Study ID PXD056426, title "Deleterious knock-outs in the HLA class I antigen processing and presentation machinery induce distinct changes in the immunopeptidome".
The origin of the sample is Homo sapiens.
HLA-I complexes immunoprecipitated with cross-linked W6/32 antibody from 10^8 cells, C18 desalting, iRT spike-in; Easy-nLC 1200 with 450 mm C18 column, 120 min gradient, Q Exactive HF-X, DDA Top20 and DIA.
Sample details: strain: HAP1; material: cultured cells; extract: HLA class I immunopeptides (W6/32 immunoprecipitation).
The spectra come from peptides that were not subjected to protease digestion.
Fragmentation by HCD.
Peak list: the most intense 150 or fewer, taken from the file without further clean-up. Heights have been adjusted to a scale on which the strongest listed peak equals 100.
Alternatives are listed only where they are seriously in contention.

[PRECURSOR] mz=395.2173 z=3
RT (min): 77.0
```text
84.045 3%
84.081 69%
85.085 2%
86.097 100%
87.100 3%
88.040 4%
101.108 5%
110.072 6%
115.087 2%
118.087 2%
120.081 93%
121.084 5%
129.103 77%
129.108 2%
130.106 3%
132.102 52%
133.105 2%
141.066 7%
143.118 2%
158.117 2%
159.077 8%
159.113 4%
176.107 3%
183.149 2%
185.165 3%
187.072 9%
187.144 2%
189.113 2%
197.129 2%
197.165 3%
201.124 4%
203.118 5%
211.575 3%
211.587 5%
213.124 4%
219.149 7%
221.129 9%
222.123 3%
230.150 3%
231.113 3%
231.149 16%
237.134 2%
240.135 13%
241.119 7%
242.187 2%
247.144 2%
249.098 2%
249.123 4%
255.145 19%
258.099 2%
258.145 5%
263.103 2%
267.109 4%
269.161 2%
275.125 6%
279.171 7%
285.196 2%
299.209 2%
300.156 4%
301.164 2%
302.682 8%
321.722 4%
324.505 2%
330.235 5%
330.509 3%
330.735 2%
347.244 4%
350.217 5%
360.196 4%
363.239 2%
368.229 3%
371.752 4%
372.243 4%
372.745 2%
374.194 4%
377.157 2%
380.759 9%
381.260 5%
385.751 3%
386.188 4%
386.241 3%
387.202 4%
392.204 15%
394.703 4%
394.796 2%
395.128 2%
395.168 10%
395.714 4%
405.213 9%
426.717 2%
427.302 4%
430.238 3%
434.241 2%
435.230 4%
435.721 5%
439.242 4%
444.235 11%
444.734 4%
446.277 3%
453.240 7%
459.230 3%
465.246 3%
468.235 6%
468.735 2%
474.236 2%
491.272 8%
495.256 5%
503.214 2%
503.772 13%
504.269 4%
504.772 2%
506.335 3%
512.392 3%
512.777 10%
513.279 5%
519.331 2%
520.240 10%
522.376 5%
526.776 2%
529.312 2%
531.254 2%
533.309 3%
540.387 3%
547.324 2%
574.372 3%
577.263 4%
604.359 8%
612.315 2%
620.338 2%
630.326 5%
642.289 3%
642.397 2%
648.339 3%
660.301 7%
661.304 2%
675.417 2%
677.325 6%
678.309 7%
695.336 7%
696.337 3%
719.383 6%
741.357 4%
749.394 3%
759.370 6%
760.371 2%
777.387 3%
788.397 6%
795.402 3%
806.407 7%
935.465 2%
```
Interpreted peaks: 132.102 = y1, 279.171 = y2, 506.335 = y4, 258.145 = b2, 405.213 = b3, 520.240 = b4, 577.263 = b5, 678.309 = b6, 806.407 = b7, 453.240 = b8^2+, 526.776 = b9^2+, 240.135 = b2-H2O, 241.119 = b2-NH3, 387.202 = b3-H2O, 503.214 = b4-NH3, 660.301 = b6-H2O, 788.397 = b7-H2O, 444.235 = b8-H2O^2+, 101.108 = a1, 230.150 = a2, 141.066 = int(GT-H2O), 159.077 = int(GT), 219.149 = int(VF-CO), 247.144 = int(VF), 263.103 = int(FD), 386.241 = int(GTKV), 84.045 = imm. E-H2O, 84.081 = imm. K-NH3, 86.097 = imm. L/I, 88.040 = imm. D, 120.081 = imm. F, 85.085 = imm. K-NH3 iso1, 87.100 = imm. L/I iso1, 121.084 = imm. F iso1, 133.105 = y1 iso1, 444.734 = b8-H2O^2+ iso1, 661.304 = b6-H2O iso1
Call: KEFDGTKVFL (confidence 99%)
Elemental formula: C56H86N12O16 | Calculated mass: 1182.6285 Da | Mass error: +1.3 ppm | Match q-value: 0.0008 | Protein: tRNA (cytosine(72)-C(5))-methyltransferase NSUN6 (NSUN6, Q8TEA1) | Stretches of unproven order: K1-E2